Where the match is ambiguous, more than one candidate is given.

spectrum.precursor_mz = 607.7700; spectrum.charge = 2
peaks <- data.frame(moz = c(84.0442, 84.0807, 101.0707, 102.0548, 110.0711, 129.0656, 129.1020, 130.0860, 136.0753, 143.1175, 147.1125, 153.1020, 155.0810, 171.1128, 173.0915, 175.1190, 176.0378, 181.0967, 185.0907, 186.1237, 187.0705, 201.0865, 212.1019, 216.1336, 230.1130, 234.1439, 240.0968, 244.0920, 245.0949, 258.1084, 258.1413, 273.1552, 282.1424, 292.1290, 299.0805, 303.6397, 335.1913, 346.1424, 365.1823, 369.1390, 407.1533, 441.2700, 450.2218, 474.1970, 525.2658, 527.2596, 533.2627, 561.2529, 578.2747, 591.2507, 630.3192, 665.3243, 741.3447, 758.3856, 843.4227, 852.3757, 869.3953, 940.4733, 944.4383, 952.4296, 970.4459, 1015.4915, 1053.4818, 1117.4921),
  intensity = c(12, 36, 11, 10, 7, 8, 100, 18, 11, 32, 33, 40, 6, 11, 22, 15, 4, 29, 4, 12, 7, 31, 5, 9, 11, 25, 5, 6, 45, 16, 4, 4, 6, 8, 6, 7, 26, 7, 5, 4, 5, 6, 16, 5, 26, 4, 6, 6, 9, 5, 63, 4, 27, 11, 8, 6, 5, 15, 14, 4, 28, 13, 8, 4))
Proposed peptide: PM(ox)TQYQDTSK (confident)
PTMs: oxidation on M2
Monoisotopic mass: 1213.5285 Da
Backbone bonds with an ion: 9 of 9
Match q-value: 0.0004
Fragment ions: 147.1125: y1+ | 234.1439: y2+ | 335.1913: y3+ | 450.2218: y4+ | 578.2747: y5+ | 741.3447: y6+ | 869.3953: y7+ | 970.4459: y8+ | 1117.4921: y9+ | 245.0949: b2+ | 346.1424: b3+ | 474.1970: b4+ | 129.1020: y1-H2O+ | 130.0860: y1-NH3+ | 216.1336: y2-H2O+ | 561.2529: y5-NH3+ | 852.3757: y7-NH3+ | 952.4296: y8-H2O+ | 1053.4818: y9-CH4SO+ | 181.0967: b2-CH4SO+ | 282.1424: b3-CH4SO+ | 407.1533: internal YQD | 84.0442: imm Q-NH3 | 84.0807: imm K-NH3 | 101.0707: imm Q | 136.0753: imm Y

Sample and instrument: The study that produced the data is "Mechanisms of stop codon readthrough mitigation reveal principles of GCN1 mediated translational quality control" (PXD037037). Species listed for the study: Caenorhabditis elegans and Homo sapiens. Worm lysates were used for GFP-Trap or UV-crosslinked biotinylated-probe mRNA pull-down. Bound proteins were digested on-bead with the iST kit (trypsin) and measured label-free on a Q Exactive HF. The enzyme used for digestion was trypsin. Instrument: Q Exactive HF, HCD.